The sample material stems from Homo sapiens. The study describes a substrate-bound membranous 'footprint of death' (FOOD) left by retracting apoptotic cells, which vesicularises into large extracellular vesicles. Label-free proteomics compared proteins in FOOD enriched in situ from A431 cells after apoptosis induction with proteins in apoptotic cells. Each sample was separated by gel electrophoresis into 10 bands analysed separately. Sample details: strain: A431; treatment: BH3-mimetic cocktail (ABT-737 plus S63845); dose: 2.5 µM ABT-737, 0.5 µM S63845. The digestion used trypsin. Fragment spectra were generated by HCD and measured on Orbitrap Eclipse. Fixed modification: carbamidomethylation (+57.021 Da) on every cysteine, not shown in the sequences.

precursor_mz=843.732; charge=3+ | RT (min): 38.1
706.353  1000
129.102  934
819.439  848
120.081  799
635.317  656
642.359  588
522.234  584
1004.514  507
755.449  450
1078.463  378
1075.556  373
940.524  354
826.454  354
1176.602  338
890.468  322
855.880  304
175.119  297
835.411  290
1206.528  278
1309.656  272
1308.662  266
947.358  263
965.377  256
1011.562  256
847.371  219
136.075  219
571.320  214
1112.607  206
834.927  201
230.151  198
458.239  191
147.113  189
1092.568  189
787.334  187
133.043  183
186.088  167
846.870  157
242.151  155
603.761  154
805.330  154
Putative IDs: {"EGMTKEECLQFTANALALAM(ox)ER": "99%"}
Modifications: oxidation on M20; Monoisotopic mass: 2528.1709 Da; Bonds covered: 13 of 21; Organism: Homo sapiens; Precursor neutral mass: 2528.174 Da; Stretches of unproven order: E1-E7, A19-E21
Labelled peaks:
120.081  immonium F
133.043  immonium C(cam)
175.119  y1
186.088  int(AN)
230.151  int(TK)
242.151  int(LQ)
458.239  y4-64
522.234  y4
571.320  y5-64
603.761  b10^2
635.317  y5
642.359  y6-64
706.353  y6
787.334  b7-18
805.330  b7
819.439  y7
846.870  b15-18^2
847.371  b15-17^2
855.880  b15^2
890.468  y8
940.524  y9-64
947.358  b8-18
965.377  b8
1004.514  y9
1011.562  y10-64
1075.556  y10
1078.463  b9
1112.607  y11-64
1176.602  y11
1206.528  b10